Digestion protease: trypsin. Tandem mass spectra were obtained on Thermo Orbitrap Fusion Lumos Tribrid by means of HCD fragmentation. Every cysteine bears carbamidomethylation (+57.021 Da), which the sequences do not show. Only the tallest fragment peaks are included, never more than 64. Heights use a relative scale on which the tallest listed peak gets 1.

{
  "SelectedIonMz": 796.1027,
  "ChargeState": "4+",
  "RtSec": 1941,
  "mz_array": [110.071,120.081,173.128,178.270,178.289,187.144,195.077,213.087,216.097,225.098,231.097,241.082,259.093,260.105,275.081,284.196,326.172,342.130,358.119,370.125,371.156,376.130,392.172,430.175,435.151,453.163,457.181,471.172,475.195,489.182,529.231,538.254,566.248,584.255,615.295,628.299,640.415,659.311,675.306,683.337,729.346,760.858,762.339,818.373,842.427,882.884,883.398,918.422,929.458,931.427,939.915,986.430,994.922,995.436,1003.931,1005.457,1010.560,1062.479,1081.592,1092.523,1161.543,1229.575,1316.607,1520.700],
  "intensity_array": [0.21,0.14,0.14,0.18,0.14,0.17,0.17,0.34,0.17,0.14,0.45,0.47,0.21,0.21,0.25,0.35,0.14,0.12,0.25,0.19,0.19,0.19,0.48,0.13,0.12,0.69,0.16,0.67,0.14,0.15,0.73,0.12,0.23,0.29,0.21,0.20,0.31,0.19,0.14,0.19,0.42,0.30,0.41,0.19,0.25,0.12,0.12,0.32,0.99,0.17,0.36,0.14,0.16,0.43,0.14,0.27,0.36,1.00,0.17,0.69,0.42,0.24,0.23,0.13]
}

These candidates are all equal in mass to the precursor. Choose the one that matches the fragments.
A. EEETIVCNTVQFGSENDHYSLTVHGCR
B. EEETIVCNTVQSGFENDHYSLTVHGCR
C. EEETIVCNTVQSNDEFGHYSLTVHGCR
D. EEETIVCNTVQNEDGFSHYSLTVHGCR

Candidate D: EEETIVCNTVQNEDGFSHYSLTVHGCR. Matched b and y fragment ions: 13 for A, 13 for B, 13 for C and 18 for D.

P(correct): 0.99
Labelled peaks: 110.071 (immonium H), 120.081 (immonium F), 216.097 (internal-NT), 225.098 (internal-SH), 231.097 (a2), 241.082 (b2-H2O), 259.093 (b2), 260.105 (internal-VC), 275.081 (internal-CN), 358.119 (internal-CNT-H2O), 370.125 (b3-H2O), 376.130 (internal-CNT), 392.172 (y3), 471.172 (b4-H2O), 475.195 (internal-VCNT), 489.182 (b4), 529.231 (y4), 538.254 (y9-NH3++), 584.255 (b5-H2O), 615.295 (y10++), 628.299 (y5), 729.346 (y6), 760.858 (y13++), 818.373 (y14++), 842.427 (y7), 882.884 (y15++), 929.458 (y8), 939.915 (y16++), 994.922 (y17-H2O++), 995.436 (y17-NH3++), 1003.931 (y17++), 1092.523 (y9), 1229.575 (y10), 1316.607 (y11), 1520.700 (y13)